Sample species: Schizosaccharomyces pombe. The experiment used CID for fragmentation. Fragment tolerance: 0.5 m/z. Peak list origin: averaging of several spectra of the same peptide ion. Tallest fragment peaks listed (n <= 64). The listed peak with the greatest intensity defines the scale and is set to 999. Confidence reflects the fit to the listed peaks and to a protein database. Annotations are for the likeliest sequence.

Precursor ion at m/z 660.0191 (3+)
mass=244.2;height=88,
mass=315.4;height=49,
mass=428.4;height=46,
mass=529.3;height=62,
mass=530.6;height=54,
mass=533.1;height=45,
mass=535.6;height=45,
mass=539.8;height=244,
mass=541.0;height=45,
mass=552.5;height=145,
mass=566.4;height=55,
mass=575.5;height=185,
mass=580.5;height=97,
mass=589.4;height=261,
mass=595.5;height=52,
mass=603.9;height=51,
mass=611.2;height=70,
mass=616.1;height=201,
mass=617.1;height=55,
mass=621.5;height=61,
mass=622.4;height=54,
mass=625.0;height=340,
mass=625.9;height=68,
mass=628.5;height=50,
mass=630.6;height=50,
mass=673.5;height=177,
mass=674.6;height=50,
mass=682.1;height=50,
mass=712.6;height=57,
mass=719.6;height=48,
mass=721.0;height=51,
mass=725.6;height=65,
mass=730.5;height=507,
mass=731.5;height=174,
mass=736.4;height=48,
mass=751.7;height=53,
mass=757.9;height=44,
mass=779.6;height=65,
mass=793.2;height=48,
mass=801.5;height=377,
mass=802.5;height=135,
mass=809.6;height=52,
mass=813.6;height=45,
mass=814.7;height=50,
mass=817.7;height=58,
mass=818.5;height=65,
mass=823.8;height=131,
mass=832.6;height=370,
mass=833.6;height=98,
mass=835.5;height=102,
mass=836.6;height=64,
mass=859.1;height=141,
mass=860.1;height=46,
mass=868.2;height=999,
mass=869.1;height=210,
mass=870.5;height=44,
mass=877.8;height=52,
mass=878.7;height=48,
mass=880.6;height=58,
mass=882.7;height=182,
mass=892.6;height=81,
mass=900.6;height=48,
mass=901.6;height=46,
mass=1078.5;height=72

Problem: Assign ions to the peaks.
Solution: 244.2 -> y2+, 315.4 -> y3+, 428.4 -> y4+, 529.3 -> y5+, 673.5 -> y7+, 730.5 -> y8+, 801.5 -> y9+, 900.6 -> y10+, 882.7 -> y18++, 736.4 -> b6+, 835.5 -> b7+, 892.6 -> b8+, 1078.5 -> b10+, 589.4 -> b11++, 625.0 -> b12++, 682.1 -> b14++, 725.6 -> b15++, 832.6 -> b17++, 868.2 -> b18++, 818.5 -> b7-NH3+, 580.5 -> b11-H2O++, 859.1 -> b18-H2O++, 539.8 -> b10++ or y17+++, 674.6 -> y7+ M+1, 731.5 -> y8+ M+1, 802.5 -> y9+ M+1, 836.6 -> b7+ M+1

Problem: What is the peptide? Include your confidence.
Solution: TIFM[+15.9949]RAVGGEVAGGSTLAPK
Conf.: 99%

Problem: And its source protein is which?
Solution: Large ribosomal subunit protein uL11A (rpl1201, P0CT83), residues 12 to 31 (shared; other genes: 1).

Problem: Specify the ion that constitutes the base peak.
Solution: The signal at m/z 868.2 corresponds to b18++, namely the first 18 residues (TIFMRAVGGEVAGGSTLA), charge 2+.

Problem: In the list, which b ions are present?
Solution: b6, b7, b8, b10, b11, b12, b14, b15, b17 and b18.

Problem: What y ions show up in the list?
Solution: y2, y3, y4, y5, y7, y8, y9, y10 and y18.